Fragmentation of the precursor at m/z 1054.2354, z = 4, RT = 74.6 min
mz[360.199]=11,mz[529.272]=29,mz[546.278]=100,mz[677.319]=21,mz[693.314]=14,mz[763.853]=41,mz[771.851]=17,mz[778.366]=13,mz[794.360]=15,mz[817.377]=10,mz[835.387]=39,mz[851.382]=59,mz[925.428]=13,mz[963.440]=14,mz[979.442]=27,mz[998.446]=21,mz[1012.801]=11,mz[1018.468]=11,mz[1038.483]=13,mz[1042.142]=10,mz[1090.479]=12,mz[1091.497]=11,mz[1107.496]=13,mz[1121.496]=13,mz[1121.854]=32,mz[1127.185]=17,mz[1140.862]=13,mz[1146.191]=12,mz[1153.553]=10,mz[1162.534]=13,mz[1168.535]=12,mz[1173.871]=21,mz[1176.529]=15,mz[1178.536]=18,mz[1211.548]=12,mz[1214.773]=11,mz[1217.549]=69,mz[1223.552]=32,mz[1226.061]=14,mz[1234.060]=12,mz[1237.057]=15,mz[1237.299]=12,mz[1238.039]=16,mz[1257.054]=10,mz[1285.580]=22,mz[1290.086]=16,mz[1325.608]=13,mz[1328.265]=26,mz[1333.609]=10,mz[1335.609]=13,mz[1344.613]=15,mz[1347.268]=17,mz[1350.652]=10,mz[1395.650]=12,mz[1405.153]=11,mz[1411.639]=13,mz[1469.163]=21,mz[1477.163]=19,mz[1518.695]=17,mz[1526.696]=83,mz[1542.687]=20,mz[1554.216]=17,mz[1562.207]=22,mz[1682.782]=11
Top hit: DRVSAPPGSSAQQNMPPQM[Oxidation]MGGPIQASAEVAQQGTM[Oxidation]WQGR (65%); else DRVSAPPGSSAQQNMPPQMM[Oxidation]GGPIQASAEVAQQGTM[Oxidation]WQGR (15%); else DRVSAPPGSSAQQNMPPQM[Oxidation]M[Oxidation]GGPIQASAEVAQQGTMWQGR (5%)
Same sequence; the site is what is uncertain.
Protein match: AT-rich interactive domain-containing protein 1A (Arid1a, A2BH40) | Organism: Mus musculus | Measured neutral mass: 4212.912 Da
Explained peaks, taking the likeliest candidate:
546.278,y4
1526.696,b15
1217.549,b24-NH3(2+)
851.382,y7
763.853,b15(2+)
529.272,b5
979.442,y8
1469.163,b29(2+)
998.446,b19(2+)
1178.536,y10
1518.695,b30(2+)
1554.216,b31(2+)
1290.086,b25(2+)
794.360,y6
1344.613,y25(2+)
1226.061,b24(2+)
693.314,y5
1325.608,b26(2+)
1335.609,y25-H2O(2+)
1107.496,y9
1395.650,b14
1090.479,y9-NH3
360.199,y3
1153.553,b12

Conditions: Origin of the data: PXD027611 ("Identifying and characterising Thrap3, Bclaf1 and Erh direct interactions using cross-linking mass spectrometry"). Derived from Mus musculus. Recorded for this sample: strain: mouse embryonic stem cells; material: nuclear extract; treatment: DSSO cross-linking; extract: anti-ARID1A immunoprecipitation, high-pH reversed-phase fractionated. The protease used was trypsin. Spectra were recorded on Orbitrap Fusion Lumos using CID fragmentation.